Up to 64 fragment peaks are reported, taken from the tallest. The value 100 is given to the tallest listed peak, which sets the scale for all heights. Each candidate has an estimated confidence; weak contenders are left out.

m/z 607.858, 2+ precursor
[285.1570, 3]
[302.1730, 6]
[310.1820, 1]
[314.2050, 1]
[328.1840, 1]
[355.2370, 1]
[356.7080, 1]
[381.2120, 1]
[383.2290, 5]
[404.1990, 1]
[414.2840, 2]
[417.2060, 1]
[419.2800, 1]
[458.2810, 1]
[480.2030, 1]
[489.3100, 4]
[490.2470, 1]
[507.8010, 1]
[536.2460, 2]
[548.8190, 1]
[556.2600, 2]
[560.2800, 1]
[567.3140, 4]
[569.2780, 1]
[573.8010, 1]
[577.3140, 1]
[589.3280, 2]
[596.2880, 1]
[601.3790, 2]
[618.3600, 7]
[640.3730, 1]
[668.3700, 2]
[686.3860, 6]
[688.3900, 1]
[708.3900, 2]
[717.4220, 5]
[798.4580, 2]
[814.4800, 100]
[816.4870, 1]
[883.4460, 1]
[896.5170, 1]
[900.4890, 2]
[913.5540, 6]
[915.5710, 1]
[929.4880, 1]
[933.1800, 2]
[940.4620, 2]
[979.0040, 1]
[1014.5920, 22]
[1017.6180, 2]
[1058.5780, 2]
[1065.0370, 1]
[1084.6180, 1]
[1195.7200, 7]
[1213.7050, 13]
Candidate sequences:
1. TVTVPVEVSRK - 99%
Modifications: none; Chemical formula: C53H95N15O17; Explained intensity: 65%; Source protein: Clusterin (CLU, P10909); Position in protein: 416-426; Organism: Homo sapiens; Order taken from the database: T1-V2, V8-K11
Ions assigned:
489.3100,y4
618.3600,y5
717.4220,y6
814.4800,y7
913.5540,y8
1014.5920,y9
507.8010,y9²⁺
302.1730,b3
896.5170,y8-NH3
548.8190,y10-NH3²⁺
383.2290,b4-H2O
708.3900,b7-H2O
668.3700,int(PVEVSR)

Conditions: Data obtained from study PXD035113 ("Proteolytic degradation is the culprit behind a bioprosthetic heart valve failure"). The sample was taken from Homo sapiens. For digestion, trypsin was used. Instrument | maXis.